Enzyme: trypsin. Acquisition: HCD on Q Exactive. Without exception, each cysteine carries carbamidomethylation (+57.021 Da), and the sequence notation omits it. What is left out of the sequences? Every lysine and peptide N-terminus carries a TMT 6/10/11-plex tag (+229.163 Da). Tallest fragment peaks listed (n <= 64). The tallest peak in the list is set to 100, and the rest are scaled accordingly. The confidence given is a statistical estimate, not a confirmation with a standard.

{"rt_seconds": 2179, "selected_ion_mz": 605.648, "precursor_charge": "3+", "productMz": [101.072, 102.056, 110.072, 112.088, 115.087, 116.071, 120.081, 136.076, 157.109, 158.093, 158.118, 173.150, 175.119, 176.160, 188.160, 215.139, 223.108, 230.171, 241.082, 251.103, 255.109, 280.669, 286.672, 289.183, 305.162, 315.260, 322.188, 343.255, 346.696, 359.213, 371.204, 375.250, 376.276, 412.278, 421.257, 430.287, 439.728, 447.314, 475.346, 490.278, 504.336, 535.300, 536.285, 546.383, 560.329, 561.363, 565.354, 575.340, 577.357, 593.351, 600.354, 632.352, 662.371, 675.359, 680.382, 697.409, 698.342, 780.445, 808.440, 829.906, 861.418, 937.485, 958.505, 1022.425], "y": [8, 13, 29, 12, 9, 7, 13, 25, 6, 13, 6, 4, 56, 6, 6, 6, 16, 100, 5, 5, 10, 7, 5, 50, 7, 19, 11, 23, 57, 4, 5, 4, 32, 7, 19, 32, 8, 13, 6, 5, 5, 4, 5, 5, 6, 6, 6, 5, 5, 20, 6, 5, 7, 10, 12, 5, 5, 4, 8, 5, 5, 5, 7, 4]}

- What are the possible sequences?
  ISYSQEADDRVFR 0.99

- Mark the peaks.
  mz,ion
175.119,y1
322.188,y2
421.257,y3
577.357,y4
289.183,y4^2
346.696,y5^2
439.728,y7^2
343.255,b1
430.287,b2
593.351,b3
680.382,b4
808.440,b5
937.485,b6
157.109,y1-H2O
158.093,y1-NH3
305.162,y2-NH3
560.329,y4-NH3
280.669,y4-NH3^2
675.359,y5-NH3
861.418,y7-NH3
412.278,b2-H2O
575.340,b3-H2O
662.371,b4-H2O
315.260,a1
565.354,a3
780.445,a5
223.108,int(SY-CO)
251.103,int(SY)
371.204,int(DRV)
101.072,Q immonium
102.056,E immonium
112.088,R-NH3 immonium
120.081,F immonium
136.076,Y immonium
230.171,whole tag